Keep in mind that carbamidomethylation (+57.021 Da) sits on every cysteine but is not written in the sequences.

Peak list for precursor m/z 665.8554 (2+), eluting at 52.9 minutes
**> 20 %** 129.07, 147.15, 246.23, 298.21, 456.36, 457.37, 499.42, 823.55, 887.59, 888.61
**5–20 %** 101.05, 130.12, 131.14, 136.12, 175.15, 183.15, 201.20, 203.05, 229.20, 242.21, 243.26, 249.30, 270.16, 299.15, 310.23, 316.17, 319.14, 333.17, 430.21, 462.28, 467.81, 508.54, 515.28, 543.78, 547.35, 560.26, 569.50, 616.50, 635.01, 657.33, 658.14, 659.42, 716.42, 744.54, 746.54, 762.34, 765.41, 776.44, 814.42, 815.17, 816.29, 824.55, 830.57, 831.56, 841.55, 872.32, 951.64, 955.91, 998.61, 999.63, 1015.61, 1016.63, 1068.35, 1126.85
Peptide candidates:
- DSLQGNM[Oxidation]IPIVK, 99%
Mods: oxidation on M7
Calculated mass: 1329.6962 Da
Bonds covered: 9 of 11
Protein match: Uncharacterized protein (TGME49_235380, S8EZW4)
Organism: Toxoplasma gondii
Neutral mass: 1329.696 Da
Peak assignments: 147.15 y1; 246.23 y2; 456.36 y4; 569.50 y5; 716.42 y6; 830.57 y7; 887.59 y8; 1015.61 y9; 508.54 y9^2; 203.05 b2; 316.17 b3; 762.34 b7; 129.07 y1-H2O; 229.20 y2-NH3; 998.61 y9-NH3; 298.21 b3-H2O; 175.15 a2; 457.37 y4 isotope; 831.56 y7 isotope; 888.61 y8 isotope; 999.63 y9-NH3 isotope; 1016.63 y9 isotope

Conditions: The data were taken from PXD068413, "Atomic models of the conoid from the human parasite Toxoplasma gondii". Sample species: Toxoplasma gondii. Protease: trypsin. Measured on Orbitrap Eclipse. Expect fragment mass errors of up to 0.5 m/z.